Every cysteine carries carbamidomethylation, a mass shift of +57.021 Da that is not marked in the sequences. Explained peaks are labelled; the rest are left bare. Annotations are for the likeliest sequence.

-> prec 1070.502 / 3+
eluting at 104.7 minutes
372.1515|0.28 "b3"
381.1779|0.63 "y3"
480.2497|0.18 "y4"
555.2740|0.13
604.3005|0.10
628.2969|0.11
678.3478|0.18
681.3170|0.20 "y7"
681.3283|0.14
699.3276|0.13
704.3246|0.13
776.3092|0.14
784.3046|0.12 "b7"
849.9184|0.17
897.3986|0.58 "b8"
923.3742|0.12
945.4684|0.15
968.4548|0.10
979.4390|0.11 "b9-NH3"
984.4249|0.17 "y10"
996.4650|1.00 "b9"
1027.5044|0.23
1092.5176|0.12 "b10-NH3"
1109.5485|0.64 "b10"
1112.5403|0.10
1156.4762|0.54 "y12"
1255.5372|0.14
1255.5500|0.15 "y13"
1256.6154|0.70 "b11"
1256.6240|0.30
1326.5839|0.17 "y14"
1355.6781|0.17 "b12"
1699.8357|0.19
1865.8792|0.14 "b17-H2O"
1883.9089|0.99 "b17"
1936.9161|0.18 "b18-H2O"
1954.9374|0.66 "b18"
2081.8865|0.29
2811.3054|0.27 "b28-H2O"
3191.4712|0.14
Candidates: {"NQEPEDALVLFVEDVNAAVDGSTDGGSVFSQ": "90%"}
Mods: none; Molecular formula: C137H209N35O54; Monoisotopic mass: 3208.4684 Da; Share of listed intensity explained: 73%; Cleavage: one end was not made by the enzyme; Residues the ladder does not order: N1-E3, P4-A7, E13-A17, D20-G21, S22-D24, G25-S27, F29-Q31

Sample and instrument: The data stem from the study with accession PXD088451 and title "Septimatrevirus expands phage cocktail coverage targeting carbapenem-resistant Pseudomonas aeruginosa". The sample was digested using trypsin. Source instrument: timsTOF HT.